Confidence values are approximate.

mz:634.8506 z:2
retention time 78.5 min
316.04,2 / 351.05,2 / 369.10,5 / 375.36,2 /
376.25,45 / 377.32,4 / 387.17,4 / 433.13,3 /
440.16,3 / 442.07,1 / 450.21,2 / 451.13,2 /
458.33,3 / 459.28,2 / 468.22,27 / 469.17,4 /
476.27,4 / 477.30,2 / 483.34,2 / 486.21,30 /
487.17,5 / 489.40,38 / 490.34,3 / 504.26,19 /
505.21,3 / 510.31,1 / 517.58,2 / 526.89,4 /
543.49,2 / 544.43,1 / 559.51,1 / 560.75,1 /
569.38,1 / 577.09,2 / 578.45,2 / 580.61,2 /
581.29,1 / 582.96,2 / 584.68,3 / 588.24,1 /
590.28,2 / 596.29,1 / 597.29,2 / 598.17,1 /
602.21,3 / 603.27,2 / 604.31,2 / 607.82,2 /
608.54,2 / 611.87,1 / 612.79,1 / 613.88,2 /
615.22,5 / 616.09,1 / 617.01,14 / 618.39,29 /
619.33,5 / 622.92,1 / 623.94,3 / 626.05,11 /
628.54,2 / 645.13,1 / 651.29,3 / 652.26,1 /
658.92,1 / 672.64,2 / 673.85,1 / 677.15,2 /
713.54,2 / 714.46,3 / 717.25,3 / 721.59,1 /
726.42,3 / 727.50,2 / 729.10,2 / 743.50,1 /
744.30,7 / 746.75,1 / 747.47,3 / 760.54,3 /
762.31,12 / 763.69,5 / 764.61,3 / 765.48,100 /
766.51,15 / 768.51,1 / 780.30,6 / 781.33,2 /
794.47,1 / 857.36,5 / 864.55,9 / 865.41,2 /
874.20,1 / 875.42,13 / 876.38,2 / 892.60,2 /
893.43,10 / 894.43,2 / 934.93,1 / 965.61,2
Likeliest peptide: ESSTVFELK(tmt)
Reliability: secure, 99%
Also possible: none found
Modifications: a TMT 6/10/11-plex tag on K9 | Calculated monoisotopic mass: 1267.6863 Da | Precursor error: +0.3 ppm | Share of listed intensity explained: 66% | Backbone bonds with an ion: 6 of 8 | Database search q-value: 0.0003 | Organism: Homo sapiens | Observed mass: 1267.687 Da | Order taken from the database: E1-S3
Annotation: 765.48: y(4)+; 376.25: y(1)+; 489.40: y(2)+; 486.21: b(5)-H2O+; 618.39: y(3)+; 504.26: b(5)+; 766.51: y(4)+ iso1; 875.42: b(8)-H2O+; 762.31: b(7)-H2O+; 626.05: precursor-H2O++; 893.43: b(8)+; 864.55: y(5)+; 780.30: b(7)+; 619.33: y(3)+ iso1; 487.17: b(5)-H2O+ iso1; 476.27: a(5)+; 377.32: y(1)+ iso1; 387.17: b(4)-H2O+; 505.21: b(5)+ iso1; 651.29: b(6)+; 747.47: y(4)-H2O+; 490.34: y(2)+ iso1; 876.38: b(8)-H2O+ iso1; 965.61: y(6)+; 894.43: b(8)+ iso1; 781.33: b(7)+ iso1; 865.41: y(5)+ iso1; 652.26: b(6)+ iso1

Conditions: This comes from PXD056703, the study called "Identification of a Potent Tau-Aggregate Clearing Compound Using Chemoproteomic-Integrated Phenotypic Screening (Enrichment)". Sample source (organism): Homo sapiens. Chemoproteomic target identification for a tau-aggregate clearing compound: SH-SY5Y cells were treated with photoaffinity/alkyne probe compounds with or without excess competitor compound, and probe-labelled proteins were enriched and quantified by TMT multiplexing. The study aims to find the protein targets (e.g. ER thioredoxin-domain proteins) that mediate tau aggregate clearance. The sample: strain: SH-SY5Y; material: cell lysate; extract: streptavidin enrichment of probe-labelled proteins. Protein cleavage by trypsin. The fragmentation method was CID, and the measurements were made on Orbitrap Fusion Lumos. Fragment masses are of low resolution, good to about 0.5 m/z.